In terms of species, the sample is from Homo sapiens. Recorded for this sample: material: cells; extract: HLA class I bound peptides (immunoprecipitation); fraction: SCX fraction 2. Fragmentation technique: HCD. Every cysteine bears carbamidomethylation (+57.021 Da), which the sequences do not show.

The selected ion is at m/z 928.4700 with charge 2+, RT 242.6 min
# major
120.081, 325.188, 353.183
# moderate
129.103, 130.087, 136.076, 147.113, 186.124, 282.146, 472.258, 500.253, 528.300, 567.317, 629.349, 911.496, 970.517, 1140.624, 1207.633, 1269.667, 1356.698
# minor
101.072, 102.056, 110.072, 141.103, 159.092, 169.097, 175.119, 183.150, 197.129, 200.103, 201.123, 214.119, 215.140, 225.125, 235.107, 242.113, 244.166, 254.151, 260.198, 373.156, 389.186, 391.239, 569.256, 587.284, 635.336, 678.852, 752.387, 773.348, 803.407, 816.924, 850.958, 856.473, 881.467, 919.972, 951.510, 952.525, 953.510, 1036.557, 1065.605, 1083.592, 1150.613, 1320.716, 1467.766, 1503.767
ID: (-17.03)-QIGAFSEGINNLTHMLK
How sure: 99%
Modifications: cyclisation to pyroglutamate on the N-terminus
Molecular formula: C82H130N22O25S
Precursor mass error: -2.4 ppm
Explained intensity: 70%
From protein: Liprin-beta-1 (PPFIBP1, Q86W92)
Protein positions: 971-987
Species: Homo sapiens
Observed mass: 1854.925 Da
Order not fixed by the main ion series: Q1-I2, N11-L12
Fragment matches: y1 = 147.113, y2 = 260.198, y3 = 391.239, y4 = 528.300, y5 = 629.349, y7 = 856.473, y8 = 970.517, y9 = 1083.592, y10 = 1140.624, y11 = 1269.667, y11++ = 635.336, y12 = 1356.698, y12++ = 678.852, y13 = 1503.767, y13++ = 752.387, b2 = 225.125, b3 = 282.146, b4 = 353.183, b5 = 500.253, b6 = 587.284, b8 = 773.348, y1-H2O = 129.103, y1-NH3 = 130.087, a2 = 197.129, a3 = 254.151, a4 = 325.188, a5 = 472.258, LT internal = 215.140, FS internal = 235.107, immonium Q = 101.072, immonium E = 102.056, immonium H = 110.072, immonium F = 120.081